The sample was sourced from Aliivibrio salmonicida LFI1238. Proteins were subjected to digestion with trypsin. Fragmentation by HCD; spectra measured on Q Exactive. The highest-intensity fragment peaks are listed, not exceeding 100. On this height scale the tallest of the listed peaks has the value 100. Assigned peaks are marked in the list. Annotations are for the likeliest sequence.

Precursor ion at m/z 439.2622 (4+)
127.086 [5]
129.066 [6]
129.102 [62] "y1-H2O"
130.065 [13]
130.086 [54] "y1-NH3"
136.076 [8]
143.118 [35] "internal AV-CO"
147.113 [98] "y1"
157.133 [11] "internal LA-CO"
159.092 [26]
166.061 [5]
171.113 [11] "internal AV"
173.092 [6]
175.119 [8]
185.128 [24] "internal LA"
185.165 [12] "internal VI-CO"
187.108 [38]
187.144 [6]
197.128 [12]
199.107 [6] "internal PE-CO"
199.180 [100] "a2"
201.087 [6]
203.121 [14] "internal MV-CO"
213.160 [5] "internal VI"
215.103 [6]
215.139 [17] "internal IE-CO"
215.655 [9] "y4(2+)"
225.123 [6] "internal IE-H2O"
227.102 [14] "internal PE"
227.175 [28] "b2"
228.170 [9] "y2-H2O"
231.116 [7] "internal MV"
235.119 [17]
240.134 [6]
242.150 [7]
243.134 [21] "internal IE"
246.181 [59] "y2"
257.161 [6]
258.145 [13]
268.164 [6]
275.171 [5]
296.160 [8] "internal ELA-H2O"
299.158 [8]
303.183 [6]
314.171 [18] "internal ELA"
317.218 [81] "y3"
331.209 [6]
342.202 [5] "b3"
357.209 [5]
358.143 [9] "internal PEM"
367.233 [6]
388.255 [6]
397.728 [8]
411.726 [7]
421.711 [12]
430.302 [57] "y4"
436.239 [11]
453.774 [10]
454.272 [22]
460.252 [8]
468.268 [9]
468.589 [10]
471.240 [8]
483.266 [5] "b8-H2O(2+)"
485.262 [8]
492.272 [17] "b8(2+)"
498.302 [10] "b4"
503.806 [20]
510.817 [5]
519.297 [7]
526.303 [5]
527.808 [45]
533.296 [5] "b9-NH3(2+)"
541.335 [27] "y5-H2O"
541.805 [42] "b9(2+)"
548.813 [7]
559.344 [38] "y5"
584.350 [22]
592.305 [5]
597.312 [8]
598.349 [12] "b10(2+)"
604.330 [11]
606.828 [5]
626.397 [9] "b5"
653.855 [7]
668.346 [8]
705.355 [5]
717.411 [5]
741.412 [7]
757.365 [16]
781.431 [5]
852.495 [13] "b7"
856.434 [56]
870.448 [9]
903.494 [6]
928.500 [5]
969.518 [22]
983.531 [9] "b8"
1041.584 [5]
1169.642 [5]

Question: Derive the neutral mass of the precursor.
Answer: 1753.020 Da; that is (m/z − 1.00728) times 4.

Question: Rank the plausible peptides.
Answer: LIDRKPEMVIELAVK
Match confidence: 99%
Competing matches: n/a

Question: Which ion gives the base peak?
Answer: The signal at m/z 199.180 is annotated a2: the first 2 residues (LI), charge 1+, minus CO.

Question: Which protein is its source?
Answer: Large ribosomal subunit protein uL13 (rplM, B6ELJ5), residues 92 to 106.